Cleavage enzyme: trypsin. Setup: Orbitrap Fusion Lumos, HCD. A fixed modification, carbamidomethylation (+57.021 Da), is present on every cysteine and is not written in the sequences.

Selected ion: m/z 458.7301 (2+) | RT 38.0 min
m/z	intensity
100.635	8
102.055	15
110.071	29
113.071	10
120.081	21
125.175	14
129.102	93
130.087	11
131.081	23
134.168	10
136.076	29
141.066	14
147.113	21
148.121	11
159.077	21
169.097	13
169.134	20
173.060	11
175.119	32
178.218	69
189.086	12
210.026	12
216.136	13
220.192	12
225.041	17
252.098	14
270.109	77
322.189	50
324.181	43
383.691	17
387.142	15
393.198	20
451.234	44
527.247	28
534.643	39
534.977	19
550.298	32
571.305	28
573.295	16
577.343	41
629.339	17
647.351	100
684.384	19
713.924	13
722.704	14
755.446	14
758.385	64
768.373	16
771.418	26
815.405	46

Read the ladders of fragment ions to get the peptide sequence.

Precursor neutral mass is 915.446 Da (m/z 458.7301, charge state 2+).

y ladder, starting at 19.018 for water plus a proton, read from the C-terminus:
y1 175.119: +156.101 = R
y2 322.189: +147.070 = F
y3 451.234: +129.045 = E
y4 550.298: +99.064 = V
y5 647.351: +97.053 = P
y6 758.385: +111.034 = E(-18.01)
y7 815.405: +57.020 = G
Step from the last y ion to MH+: 101.05 = T

Stepping through the b ions from the N-terminus, beginning from a proton (1.007):
b2 159.077: +158.070 = a mass that would fit A + S, or G + T
b3 270.109: +111.032 = E(-18.01)

So the match is TGE[-18.0106]PVEFR, and its mass works out to 915.445 Da.

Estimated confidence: 0.90
Ions assigned:
- 175.119: y(1)
- 322.189: y(2)
- 451.234: y(3)
- 550.298: y(4)
- 647.351: y(5)
- 324.181: y(5)^2
- 758.385: y(6)
- 815.405: y(7)
- 159.077: b(2)
- 270.109: b(3)
- 629.339: y(5)-H2O
- 141.066: b(2)-H2O
- 252.098: b(3)-H2O
- 131.081: a(2)
- 102.055: imm E
- 120.081: imm F